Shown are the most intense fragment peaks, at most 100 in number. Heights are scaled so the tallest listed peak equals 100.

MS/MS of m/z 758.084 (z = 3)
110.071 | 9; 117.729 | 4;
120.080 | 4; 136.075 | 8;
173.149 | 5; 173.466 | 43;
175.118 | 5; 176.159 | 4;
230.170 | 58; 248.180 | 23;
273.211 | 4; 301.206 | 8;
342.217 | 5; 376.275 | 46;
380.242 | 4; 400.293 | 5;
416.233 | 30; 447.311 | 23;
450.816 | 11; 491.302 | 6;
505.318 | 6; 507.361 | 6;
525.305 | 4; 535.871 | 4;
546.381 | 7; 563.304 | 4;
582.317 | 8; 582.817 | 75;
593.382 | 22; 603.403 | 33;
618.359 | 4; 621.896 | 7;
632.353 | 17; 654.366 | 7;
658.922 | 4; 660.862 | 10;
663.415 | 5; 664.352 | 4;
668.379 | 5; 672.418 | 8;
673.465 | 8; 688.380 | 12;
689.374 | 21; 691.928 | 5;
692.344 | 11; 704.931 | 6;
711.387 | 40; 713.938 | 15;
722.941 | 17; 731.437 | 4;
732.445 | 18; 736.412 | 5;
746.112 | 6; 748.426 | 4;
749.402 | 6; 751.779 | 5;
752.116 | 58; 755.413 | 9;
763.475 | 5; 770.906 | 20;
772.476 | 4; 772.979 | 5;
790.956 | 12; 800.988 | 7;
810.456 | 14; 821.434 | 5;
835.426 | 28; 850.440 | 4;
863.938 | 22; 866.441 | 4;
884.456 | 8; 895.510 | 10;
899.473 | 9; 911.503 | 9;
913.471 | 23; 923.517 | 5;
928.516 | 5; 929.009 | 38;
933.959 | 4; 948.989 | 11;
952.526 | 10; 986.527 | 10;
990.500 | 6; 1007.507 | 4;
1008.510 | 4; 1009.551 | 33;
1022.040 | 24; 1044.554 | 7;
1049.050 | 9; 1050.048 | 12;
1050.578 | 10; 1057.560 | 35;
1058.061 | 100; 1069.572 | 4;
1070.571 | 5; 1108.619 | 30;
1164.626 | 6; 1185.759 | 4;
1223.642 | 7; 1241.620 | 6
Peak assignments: 376.28 y1; 447.31 y2; 546.38 y3; 603.40 y4; 732.45 y5; 895.51 y6; 952.53 y7; 1009.55 y8; 1108.62 y9; 1223.64 y10; 790.96 y11^2; 929.01 y13^2; 986.53 y14^2; 301.21 b1; 416.23 b2; 563.30 b3; 692.34 b4; 525.31 b5^2; 1164.63 b6; 582.82 b6^2; 632.35 b7^2; 660.86 b8^2; 689.37 b9^2; 770.91 b10^2; 835.43 b11^2; 863.94 b12^2; 913.47 b13^2; 948.99 b14^2; 273.21 a1; 664.35 a4; 749.40 DFEK(tmt) internal; 120.08 immonium F; 136.08 immonium Y; 230.17 whole tag
Rank 1: (tmt)-ADFEK(tmt)DVGGYEGVAK(tmt)
Confidence: 99%
Next best: none close
Theoretical neutral mass: 2271.2355 Da
Matched intensity: 47%
Cleavages seen: 14 of 14
Organism: Chaetomium thermophilum
Measured neutral mass: 2271.230 Da

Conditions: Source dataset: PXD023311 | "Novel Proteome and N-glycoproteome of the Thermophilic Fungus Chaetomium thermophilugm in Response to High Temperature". The biological material was derived from Thermochaetoides thermophila. Sample details: strain: CGMCC 3.17990; material: mycelium; medium: CCM medium; time: 3 days growth; temperature: 30, 50 and 55 °C mixed in one TMT set; fraction: 12. Digested with trypsin. Fragmentation was carried out by HCD, with Q Exactive Plus as the instrument.